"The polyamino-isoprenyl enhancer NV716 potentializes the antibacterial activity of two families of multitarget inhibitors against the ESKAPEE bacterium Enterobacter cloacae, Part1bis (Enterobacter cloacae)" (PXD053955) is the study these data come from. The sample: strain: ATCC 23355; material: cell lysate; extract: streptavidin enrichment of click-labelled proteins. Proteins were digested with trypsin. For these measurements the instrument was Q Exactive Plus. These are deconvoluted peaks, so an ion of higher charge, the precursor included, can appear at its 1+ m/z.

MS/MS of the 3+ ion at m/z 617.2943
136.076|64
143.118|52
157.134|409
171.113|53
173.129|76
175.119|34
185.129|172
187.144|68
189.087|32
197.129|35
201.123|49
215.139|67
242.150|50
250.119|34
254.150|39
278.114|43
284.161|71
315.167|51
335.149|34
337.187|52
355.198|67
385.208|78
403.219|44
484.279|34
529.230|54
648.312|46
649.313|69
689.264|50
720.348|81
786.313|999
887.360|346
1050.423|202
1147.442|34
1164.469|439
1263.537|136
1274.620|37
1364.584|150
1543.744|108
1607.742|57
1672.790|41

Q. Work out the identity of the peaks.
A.
786.313	y6
1164.469	y9
157.134	a2
887.360	y7
1050.423	y8
185.129	b2
1364.584	y11
1263.537	y10
173.129	int. LS-CO
187.144	int. TI-CO
215.139	int. TI
355.198	b4-H2O
136.076	immonium Y
529.230	y4
315.167	int. TVN
689.264	y5
201.123	int. LS
403.219	int. STIT
278.114	int. NY
254.150	b3-H2O
197.129	int. TI-H2O
250.119	int. NY-CO
1147.442	y9-NH3
175.119	y1
335.149	y2
189.087	int. ST

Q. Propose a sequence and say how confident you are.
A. {"ALSTITVNYTPC[Carbamidomethyl]GHC[Carbamidomethyl]R": "99%"}

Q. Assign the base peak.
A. What appears at m/z 786.313 is y6, namely the last 6 residues (PCGHCR), charge 1+.

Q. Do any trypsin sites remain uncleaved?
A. No, none.

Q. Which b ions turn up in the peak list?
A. b2.